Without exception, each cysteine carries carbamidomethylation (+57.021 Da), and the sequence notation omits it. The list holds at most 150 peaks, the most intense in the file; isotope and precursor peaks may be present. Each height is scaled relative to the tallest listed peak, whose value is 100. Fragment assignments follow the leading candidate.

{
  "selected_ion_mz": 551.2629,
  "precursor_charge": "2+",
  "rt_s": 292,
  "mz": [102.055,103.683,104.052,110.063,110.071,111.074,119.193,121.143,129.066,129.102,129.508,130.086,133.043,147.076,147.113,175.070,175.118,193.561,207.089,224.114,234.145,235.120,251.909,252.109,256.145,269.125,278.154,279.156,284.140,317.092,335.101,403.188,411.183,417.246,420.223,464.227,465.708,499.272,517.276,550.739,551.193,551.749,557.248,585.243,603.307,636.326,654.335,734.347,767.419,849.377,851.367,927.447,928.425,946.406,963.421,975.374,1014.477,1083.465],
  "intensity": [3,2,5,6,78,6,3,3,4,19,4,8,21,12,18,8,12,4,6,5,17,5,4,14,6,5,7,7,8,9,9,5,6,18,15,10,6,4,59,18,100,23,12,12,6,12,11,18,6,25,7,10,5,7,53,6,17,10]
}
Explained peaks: imm(H) 110.071 | imm(H) iso1 111.074 | y1-H2O 129.102 | y1-NH3 130.086 | imm(C(cam)) 133.043 | a2 147.076 | y1 147.113 | b2 175.070 | y2 234.145 | int. HP 235.120 | int. PW-CO 256.145 | int. PW 284.140 | b3-H2O 317.092 | b3 335.101 | int. CLH 411.183 | y3 420.223 | y7 2+ 464.227 | y4 517.276 | a5 557.248 | b5 585.243 | y5-H2O 636.326 | y5 654.335 | y6 767.419 | y7 927.447 | y8 1014.477
Proposed peptide: SSCLHPWSK (prob. 0.99)
Calculated monoisotopic mass: 1100.5073 Da
Precursor mass error: +3.6 ppm
Residues whose order the peaks leave open: none

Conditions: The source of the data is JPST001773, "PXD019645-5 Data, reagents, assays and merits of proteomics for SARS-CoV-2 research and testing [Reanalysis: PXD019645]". Cell lysate digested and fractionated offline (about 48 fractions); fractions analysed by LC-MS/MS on an Orbitrap Fusion Lumos, processed with MaxQuant. The proteins were cleaved with trypsin. Recorded on Orbitrap Fusion Lumos.